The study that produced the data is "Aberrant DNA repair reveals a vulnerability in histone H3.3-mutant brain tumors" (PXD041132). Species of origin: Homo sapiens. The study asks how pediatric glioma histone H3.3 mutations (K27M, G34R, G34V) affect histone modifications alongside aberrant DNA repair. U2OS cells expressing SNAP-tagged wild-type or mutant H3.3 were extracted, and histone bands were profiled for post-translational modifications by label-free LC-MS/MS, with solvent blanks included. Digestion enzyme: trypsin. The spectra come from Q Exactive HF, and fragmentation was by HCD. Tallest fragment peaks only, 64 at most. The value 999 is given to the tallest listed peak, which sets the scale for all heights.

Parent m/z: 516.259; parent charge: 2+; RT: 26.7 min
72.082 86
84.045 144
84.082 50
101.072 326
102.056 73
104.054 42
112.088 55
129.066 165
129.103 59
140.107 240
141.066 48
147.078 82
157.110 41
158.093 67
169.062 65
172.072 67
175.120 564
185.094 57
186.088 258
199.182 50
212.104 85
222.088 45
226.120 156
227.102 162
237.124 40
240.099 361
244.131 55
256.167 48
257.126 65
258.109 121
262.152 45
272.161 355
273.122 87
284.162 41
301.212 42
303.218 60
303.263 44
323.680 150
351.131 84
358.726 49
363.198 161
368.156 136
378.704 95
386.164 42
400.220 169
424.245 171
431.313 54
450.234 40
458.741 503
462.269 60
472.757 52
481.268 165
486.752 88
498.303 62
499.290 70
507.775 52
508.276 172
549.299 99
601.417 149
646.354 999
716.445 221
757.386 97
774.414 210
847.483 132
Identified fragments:
72.082	imm V
84.045	imm E-H2O
101.072	imm Q
102.056	a1
112.088	imm R-NH3
157.110	y1-H2O
158.093	y1-NH3
175.120	y1
240.099	b2-H2O
258.109	b2
262.152	y2
284.162	int PSV
323.680	y6 2+
363.198	y3
368.156	b3-H2O
378.704	y7-H2O 2+
386.164	b3
462.269	y4
549.299	y5
646.354	y6
757.386	y7-NH3
774.414	y7
Suggested sequence: EQQPSVTSR 99%
Modifications: none
Chemical formula: C41H70N14O17
Monoisotopic mass: 1030.5043 Da
Cleavages seen: 7 of 8
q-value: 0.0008
Species: Homo sapiens
Order taken from the database: E1-Q2